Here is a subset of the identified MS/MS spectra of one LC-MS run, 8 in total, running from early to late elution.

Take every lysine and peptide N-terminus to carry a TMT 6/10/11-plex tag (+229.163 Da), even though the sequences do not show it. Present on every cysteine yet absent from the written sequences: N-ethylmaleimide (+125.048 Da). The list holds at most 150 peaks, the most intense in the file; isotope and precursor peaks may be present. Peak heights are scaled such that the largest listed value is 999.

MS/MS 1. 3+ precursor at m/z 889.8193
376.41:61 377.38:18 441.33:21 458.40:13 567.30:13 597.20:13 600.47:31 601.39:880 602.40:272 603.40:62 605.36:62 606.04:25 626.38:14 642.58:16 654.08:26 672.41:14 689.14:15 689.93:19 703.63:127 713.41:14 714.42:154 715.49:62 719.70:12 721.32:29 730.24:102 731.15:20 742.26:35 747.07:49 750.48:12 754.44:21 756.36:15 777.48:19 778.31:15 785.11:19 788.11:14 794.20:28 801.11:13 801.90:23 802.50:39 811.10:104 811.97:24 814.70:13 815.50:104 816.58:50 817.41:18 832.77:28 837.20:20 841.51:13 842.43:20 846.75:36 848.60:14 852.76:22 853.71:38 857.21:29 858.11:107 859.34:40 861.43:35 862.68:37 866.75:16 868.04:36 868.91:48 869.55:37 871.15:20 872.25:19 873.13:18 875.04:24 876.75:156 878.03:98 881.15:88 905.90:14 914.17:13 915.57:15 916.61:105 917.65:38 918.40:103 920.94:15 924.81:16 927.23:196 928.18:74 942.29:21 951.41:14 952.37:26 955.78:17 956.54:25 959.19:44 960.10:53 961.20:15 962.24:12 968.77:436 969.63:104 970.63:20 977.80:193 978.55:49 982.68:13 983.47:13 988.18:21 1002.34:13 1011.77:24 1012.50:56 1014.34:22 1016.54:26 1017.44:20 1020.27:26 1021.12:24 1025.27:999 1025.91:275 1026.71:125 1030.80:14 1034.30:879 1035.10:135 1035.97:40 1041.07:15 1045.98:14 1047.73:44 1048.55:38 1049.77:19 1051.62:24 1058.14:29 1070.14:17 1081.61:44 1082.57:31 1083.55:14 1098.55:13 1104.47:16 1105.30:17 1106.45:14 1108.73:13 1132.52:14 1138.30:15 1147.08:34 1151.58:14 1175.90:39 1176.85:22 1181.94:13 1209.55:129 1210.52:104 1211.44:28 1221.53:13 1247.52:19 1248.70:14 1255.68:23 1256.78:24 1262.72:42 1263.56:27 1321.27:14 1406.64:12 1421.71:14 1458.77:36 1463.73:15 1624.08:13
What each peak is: 601.39 is y3; 602.40 is y3 isotope; 703.63 is b10^2; 714.42 is y4; 715.49 is y4 isotope; 730.24 is y11^2; 811.10 is b12^2; 815.50 is y5; 816.58 is y5 isotope; 876.75 is b13^2; 916.61 is y6; 917.65 is y6 isotope; 918.40 is b14-NH3^2 or b14-H2O^2; 927.23 is b14^2; 968.77 is b15-H2O^2; 977.80 is b15^2; 1025.27 is b16-H2O^2; 1034.30 is b16^2; 1047.73 is y7; 1081.61 is b7; 1209.55 is b8; 1210.52 is b8 isotope; 1262.72 is y9; 1263.56 is y9 isotope; 1458.77 is y11
Putative peptide: HTVWQAEQPVSQMTTLPQK
Posterior probability: 0.99
Runners-up: none
Species: Mus musculus | Precursor neutral mass: 2666.436 Da

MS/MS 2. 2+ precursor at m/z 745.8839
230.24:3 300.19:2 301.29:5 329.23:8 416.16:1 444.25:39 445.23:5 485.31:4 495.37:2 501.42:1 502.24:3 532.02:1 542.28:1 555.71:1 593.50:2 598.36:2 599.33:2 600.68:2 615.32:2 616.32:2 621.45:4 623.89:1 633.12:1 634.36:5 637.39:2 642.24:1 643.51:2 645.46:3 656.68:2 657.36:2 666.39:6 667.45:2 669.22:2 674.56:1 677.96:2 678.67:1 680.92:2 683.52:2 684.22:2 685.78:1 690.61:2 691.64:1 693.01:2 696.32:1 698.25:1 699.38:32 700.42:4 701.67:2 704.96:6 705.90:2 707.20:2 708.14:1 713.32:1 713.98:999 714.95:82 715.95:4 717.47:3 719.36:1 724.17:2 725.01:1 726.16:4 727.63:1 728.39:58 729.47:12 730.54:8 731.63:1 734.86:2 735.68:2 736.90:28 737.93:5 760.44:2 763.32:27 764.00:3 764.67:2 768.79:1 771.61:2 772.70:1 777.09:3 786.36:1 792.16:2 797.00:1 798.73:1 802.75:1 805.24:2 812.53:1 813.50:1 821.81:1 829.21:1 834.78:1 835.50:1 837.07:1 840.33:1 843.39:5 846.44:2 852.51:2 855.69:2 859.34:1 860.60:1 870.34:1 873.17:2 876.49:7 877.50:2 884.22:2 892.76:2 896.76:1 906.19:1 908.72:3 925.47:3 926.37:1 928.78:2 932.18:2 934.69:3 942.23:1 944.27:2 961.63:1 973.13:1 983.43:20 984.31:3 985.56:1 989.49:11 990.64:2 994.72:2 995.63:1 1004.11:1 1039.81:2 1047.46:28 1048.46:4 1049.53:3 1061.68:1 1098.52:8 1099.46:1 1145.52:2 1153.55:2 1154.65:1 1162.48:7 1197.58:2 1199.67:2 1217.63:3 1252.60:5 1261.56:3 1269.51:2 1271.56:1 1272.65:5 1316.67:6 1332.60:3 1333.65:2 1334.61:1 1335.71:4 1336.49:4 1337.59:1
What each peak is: 444.25 is b2; 445.23 is b2 isotope; 728.39 is y5; 729.47 is y5 isotope; 736.90 is p-H2O^2; 763.32 is b5; 1047.46 is y8; 1048.46 is y8 isotope
Putative peptide: VDGM(ox)DILCVR
Posterior probability: 0.90
Runners-up: none
Species: Mus musculus | Precursor neutral mass: 1489.753 Da

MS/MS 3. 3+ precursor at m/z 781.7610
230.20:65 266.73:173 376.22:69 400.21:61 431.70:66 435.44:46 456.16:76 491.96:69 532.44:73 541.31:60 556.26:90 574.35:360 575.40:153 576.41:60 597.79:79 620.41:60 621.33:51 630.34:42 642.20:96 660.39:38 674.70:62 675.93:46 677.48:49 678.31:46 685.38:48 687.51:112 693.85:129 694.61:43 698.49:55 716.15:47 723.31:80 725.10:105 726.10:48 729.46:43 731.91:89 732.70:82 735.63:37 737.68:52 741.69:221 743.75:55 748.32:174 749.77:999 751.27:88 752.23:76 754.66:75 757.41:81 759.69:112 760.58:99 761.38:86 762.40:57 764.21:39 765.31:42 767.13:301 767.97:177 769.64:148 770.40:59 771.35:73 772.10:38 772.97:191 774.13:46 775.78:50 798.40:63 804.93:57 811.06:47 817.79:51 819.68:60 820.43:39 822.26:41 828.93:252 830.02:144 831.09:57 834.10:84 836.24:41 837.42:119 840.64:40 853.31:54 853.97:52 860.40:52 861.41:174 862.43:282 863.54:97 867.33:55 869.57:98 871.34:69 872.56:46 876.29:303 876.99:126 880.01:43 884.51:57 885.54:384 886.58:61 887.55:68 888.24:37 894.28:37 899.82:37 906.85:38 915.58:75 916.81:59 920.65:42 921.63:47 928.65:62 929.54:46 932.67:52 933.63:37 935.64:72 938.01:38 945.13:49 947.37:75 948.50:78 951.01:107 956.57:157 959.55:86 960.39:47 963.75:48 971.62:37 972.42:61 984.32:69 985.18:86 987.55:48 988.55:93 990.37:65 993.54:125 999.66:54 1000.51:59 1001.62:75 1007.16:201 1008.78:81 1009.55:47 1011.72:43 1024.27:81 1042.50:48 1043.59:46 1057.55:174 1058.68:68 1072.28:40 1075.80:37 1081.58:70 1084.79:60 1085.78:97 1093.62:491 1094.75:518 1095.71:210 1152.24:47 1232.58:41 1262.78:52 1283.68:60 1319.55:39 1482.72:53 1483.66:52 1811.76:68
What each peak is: 266.73 is y2^2; 376.22 is y1; 556.26 is y13^3; 620.41 is b4; 642.20 is b11^2; 741.69 is b13^2 or y11^2; 748.32 is b6; 798.40 is y12^2; 834.10 is y13^2; 861.41 is y5 or b7; 862.43 is y14^2; 956.57 is y16^2; 1007.16 is y17^2; 1024.27 is b8; 1081.58 is b9; 1262.78 is y9; 1283.68 is b11; 1319.55 is y10; 1811.76 is b16
Putative peptide: TTGMGAIYGMAQATIDRK
Posterior probability: 0.99
Runners-up: none
Species: Mus musculus | Precursor neutral mass: 2342.261 Da

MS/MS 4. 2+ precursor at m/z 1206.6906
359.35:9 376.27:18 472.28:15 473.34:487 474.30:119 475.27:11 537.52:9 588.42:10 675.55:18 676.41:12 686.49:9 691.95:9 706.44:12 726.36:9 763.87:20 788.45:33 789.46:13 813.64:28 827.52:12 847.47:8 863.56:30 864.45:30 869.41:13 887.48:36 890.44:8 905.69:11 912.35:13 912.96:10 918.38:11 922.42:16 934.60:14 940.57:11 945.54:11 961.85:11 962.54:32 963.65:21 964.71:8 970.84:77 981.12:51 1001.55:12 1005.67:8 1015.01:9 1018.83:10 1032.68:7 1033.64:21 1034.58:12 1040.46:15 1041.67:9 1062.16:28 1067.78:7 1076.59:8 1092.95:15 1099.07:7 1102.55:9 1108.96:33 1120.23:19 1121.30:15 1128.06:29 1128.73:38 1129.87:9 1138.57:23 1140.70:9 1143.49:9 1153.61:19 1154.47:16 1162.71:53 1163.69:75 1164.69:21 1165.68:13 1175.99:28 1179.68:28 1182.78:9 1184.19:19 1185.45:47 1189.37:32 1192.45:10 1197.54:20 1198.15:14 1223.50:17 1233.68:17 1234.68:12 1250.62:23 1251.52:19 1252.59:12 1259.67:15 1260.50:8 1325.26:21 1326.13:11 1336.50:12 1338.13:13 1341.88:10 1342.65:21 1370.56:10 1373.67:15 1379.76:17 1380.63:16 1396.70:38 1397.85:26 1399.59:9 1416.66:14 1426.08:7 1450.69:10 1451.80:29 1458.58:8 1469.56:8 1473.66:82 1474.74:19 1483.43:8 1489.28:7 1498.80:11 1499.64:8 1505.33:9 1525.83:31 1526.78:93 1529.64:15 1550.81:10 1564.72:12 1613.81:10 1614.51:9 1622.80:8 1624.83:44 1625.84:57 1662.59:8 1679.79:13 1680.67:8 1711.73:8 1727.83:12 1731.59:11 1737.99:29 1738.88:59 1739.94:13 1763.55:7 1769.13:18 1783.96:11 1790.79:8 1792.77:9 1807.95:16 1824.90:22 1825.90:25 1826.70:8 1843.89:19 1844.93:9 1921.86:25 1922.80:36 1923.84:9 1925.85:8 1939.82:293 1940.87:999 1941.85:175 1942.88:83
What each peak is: 473.34 is y2; 474.30 is y2 isotope; 788.45 is y5; 789.46 is y5 isotope; 863.56 is b3; 887.48 is y6; 962.54 is b4; 963.65 is b4 isotope; 1033.64 is b5; 1034.58 is b5 isotope; 1162.71 is b6; 1179.68 is y8; 1250.62 is y9; 1251.52 is y9 isotope; 1396.70 is b8; 1397.85 is b8 isotope; 1525.83 is b9; 1624.83 is b10; 1737.99 is b11; 1824.90 is b12; 1825.90 is b12 isotope; 1921.86 is b13-H2O; 1939.82 is b13
Putative peptide: FKEVAEAYEVLSDPK
Posterior probability: 0.99
Runners-up: none
Species: Mus musculus | Precursor neutral mass: 2411.367 Da

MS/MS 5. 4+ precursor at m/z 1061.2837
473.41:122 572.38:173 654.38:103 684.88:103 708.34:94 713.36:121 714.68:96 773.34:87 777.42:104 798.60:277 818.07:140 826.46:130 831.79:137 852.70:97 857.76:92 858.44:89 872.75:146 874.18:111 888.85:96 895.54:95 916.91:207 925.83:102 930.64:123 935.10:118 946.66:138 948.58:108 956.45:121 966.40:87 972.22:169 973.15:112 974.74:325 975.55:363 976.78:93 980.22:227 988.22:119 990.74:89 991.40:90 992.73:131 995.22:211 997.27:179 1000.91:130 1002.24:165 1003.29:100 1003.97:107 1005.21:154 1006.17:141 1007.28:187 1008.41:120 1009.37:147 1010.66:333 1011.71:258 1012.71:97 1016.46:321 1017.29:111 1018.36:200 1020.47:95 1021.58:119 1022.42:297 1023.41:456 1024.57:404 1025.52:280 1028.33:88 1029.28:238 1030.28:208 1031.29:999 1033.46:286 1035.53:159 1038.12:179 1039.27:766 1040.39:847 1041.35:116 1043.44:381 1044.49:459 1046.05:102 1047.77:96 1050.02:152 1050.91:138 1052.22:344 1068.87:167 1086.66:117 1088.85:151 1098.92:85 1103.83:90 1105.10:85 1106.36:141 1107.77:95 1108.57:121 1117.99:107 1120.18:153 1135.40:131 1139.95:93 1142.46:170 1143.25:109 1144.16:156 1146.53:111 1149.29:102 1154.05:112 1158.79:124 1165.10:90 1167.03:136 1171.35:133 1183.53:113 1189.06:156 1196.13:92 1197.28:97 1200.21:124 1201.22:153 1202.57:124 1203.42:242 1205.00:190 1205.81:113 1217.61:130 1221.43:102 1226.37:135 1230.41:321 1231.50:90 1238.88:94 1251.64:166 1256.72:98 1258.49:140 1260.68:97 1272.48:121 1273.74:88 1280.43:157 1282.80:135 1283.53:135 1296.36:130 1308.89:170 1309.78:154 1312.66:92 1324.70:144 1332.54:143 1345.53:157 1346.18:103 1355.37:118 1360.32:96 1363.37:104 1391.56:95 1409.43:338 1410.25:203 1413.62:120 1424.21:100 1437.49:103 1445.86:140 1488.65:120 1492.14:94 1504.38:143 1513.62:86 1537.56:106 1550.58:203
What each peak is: 473.41 is y2; 1046.05 is y17^2; 1230.41 is y21^2; 1409.43 is b24^2; 1445.86 is y25^2
Putative peptide: YEPIPFSASMNESTPTGITDHIAQGPEPNLEESPK
Posterior probability: 0.90
Runners-up: none
Species: Mus musculus | Precursor neutral mass: 4241.106 Da

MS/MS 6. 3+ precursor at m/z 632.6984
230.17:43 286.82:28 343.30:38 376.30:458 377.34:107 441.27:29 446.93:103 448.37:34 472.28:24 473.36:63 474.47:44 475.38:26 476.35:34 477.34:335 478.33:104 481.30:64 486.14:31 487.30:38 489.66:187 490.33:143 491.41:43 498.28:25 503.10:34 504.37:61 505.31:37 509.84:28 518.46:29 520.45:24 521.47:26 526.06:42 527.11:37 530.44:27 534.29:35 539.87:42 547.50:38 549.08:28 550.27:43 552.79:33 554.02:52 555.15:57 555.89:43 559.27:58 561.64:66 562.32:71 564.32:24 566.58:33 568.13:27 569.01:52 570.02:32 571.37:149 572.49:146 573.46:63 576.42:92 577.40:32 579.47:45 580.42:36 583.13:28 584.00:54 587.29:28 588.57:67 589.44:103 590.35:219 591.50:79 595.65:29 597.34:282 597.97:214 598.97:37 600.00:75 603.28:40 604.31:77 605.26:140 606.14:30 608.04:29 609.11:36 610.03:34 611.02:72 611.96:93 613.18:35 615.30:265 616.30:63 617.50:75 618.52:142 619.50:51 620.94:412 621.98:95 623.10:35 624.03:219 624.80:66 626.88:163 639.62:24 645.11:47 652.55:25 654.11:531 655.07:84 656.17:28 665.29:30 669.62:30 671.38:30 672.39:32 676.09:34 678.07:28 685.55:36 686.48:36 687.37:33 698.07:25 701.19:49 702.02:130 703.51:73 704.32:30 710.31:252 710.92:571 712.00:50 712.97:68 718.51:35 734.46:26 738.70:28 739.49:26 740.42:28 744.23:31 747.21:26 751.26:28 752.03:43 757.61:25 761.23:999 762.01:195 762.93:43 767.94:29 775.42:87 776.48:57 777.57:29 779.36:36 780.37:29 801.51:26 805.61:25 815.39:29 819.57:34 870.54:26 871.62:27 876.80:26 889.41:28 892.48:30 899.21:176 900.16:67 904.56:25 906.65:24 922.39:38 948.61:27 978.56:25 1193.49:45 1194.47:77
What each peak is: 376.30 is y1; 377.34 is y1 isotope; 446.93 is b6^2; 477.34 is y2; 478.33 is y2 isotope; 590.35 is y3; 591.50 is y3 isotope; 597.34 is b9^2; 626.88 is p-H2O^3; 654.11 is b10^2; 703.51 is y4; 704.32 is y4 isotope; 710.31 is b11^2; 761.23 is b12^2; 779.36 is b5; 892.48 is b6
Putative peptide: SFLSDIDDALLTK
Posterior probability: 0.99
Runners-up: none
Species: Mus musculus | Precursor neutral mass: 1895.073 Da

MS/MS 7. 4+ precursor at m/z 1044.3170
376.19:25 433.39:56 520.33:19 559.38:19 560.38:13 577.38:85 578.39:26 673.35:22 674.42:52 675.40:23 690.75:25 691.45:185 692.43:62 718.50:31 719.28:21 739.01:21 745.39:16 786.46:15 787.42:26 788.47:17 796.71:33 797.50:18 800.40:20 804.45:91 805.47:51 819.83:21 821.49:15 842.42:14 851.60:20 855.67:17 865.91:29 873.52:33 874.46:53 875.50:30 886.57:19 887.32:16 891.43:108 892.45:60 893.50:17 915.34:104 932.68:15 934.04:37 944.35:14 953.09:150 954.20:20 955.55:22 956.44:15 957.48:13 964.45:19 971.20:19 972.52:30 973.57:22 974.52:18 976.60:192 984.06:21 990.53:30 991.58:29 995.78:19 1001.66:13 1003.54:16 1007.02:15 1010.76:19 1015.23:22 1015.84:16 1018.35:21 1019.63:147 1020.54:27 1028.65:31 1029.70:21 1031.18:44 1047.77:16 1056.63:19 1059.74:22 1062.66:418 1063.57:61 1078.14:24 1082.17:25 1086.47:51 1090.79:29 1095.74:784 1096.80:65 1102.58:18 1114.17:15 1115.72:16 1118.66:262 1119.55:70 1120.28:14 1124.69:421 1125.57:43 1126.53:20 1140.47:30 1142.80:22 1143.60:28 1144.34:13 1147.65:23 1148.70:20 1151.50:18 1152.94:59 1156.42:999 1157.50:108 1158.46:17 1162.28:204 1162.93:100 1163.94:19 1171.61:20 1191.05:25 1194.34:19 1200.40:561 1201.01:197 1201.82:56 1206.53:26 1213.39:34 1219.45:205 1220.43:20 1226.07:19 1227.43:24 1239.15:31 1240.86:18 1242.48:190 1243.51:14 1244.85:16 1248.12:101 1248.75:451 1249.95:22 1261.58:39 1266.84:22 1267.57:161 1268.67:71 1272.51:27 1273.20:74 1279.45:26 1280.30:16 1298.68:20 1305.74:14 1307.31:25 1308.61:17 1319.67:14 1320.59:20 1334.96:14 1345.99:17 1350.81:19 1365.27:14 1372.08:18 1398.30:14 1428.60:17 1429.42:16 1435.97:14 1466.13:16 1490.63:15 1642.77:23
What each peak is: 376.19 is y1; 433.39 is y2; 577.38 is y4; 674.42 is y5-NH3; 675.40 is y5-NH3 isotope; 691.45 is y5; 692.43 is y5 isotope; 804.45 is y6; 805.47 is y6 isotope; 873.52 is y7-H2O; 891.43 is y7; 892.45 is y7 isotope; 976.60 is b24^3; 990.53 is y8; 1019.63 is b25^3; 1062.66 is b26^3; 1124.69 is b28^3; 1162.28 is b29^3; 1248.12 is b32^3; 1248.75 is y10; 1307.31 is b21^2
Putative peptide: TIGTKPVAHIDQFTADMLGSAELAEEVSLNGSGK
Posterior probability: 0.99
Runners-up: none
Species: Mus musculus | Precursor neutral mass: 4173.239 Da

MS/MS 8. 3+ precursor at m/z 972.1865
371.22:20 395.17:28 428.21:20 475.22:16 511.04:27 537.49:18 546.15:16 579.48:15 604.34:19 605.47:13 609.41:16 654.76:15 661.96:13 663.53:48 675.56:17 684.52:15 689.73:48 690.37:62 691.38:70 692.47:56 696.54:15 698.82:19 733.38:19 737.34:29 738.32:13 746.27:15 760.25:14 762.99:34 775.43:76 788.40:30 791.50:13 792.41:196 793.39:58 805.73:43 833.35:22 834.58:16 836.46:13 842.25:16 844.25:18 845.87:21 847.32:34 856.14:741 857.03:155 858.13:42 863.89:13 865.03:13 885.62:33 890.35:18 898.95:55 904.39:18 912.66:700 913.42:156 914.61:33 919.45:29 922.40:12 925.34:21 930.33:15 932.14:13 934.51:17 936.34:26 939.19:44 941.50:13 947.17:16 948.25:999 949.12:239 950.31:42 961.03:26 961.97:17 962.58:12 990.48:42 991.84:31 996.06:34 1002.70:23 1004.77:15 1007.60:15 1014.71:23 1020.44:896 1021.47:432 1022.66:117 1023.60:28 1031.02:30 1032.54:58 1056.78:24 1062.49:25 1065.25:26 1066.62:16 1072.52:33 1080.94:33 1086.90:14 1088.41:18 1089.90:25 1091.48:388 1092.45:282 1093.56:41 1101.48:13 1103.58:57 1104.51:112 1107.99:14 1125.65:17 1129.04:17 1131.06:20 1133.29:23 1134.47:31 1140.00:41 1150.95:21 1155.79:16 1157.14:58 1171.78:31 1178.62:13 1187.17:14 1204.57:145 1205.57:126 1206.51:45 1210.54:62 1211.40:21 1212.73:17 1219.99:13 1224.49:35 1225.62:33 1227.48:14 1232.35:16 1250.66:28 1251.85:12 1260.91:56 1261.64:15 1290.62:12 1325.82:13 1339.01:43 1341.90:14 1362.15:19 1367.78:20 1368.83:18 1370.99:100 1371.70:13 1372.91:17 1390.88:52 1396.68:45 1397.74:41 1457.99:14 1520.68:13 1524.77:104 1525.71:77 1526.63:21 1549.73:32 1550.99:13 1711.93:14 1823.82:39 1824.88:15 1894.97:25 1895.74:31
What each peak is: 395.17 is y3; 691.38 is b4; 737.34 is y6; 738.32 is y6 isotope; 762.99 is b12^2; 775.43 is b5-NH3; 792.41 is b5; 793.39 is b5 isotope; 845.87 is y15^2; 856.14 is b13^2; 912.66 is b14^2; 919.45 is y16^2; 948.25 is b15^2; 990.48 is b7; 1020.44 is y9; 1021.47 is y9 isotope; 1031.02 is b17-H2O^2; 1091.48 is y10; 1092.45 is y10 isotope; 1104.51 is y20-NH3^2; 1204.57 is y11; 1205.57 is y11 isotope; 1224.49 is b9; 1225.62 is b9 isotope; 1370.99 is b23^2; 1396.68 is b11; 1397.74 is b11 isotope; 1524.77 is b12; 1525.71 is b12 isotope; 1823.82 is b14; 1824.88 is b14 isotope; 1894.97 is b15
Putative peptide: FSQVTPTSFTAQWIAPSVQLTGYR
Posterior probability: 0.99
Runners-up: none
Precursor neutral mass: 2913.538 Da

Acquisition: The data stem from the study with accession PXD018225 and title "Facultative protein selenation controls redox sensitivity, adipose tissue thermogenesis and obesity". The biological source of the sample is Mus musculus. The proteins had been digested by trypsin. Instrument: LTQ Orbitrap Velos (fragmentation by CID). Fragment tolerance: 0.5 m/z.